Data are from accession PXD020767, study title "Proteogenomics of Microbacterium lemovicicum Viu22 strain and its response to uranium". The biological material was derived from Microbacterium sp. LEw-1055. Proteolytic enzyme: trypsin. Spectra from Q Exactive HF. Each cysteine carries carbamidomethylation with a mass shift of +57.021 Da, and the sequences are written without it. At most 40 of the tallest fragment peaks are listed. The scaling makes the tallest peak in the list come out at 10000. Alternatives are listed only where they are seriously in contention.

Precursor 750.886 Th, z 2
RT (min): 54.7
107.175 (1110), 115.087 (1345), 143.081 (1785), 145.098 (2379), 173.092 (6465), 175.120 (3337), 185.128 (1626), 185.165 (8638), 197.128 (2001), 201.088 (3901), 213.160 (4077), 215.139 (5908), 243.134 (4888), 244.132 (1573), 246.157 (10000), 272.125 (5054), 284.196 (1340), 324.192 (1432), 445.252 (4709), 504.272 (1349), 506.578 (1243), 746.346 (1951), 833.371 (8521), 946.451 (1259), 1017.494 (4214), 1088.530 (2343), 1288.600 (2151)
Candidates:
1) VIAEAALSADDAAGAR (firm, 99%)
Mods: none
Bond coverage: 10 of 15
Precursor neutral mass: 1499.757 Da
Assignments:
  175.120 y1
  246.157 y2
  445.252 y5
  746.346 y8
  833.371 y9
  946.451 y10
  1017.494 y11
  1088.530 y12
  1288.600 y14
  213.160 b2
  284.196 b3
  185.165 a2
  115.087 AA-CO internal
  143.081 AA internal
  173.092 AE-CO internal
  185.128 IA internal
  201.088 AE internal
  272.125 AEA internal